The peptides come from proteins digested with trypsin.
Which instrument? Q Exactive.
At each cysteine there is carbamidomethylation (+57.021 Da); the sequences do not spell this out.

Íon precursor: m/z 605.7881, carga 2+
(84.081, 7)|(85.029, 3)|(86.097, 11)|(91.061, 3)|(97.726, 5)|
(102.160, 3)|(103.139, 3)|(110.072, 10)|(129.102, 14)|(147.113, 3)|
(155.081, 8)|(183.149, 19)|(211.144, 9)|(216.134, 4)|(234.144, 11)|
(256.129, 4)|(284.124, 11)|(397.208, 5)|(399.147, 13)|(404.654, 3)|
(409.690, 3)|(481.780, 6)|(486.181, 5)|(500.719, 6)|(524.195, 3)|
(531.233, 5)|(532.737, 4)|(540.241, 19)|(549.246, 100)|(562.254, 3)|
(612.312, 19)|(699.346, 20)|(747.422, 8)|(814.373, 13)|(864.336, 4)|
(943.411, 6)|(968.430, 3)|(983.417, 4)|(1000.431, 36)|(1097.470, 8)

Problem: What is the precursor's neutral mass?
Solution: 1209.562 Da, the result of (m/z minus 1.00728) times 2.

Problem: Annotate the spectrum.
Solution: {"y(11)++": 549.246, "y(10)": 1000.431, "y(7)": 699.346, "y(6)": 612.312, "a(2)": 183.149, "y(11)-H2O++": 540.241, "y(1)-H2O": 129.102, "y(8)": 814.373, "imm. L/I": 86.097, "internal-PGE": 284.124, "y(2)": 234.144, "imm. H": 110.072, "b(2)": 211.144, "internal-PG": 155.081, "imm. K-NH3": 84.081, "y(9)": 943.411, "y(10)++": 500.719, "internal-PGEDS": 486.181, "b(4)": 397.208, "y(10)-NH3": 983.417, "b(11)++": 532.737, "y(2)-H2O": 216.134, "y(1)": 147.113}

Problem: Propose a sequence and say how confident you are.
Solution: LPGEDSPSGHSK
ID confidence: 0.99
Also possible: none close

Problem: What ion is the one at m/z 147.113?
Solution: m/z: 147.113 | Ion: y(1) | Description: the last residue (K), charge 1+

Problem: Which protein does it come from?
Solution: AP-3 complex subunit beta (rb-RA, A0A0C5K8A6), residues 696 to 707 (shared; other genes: 2).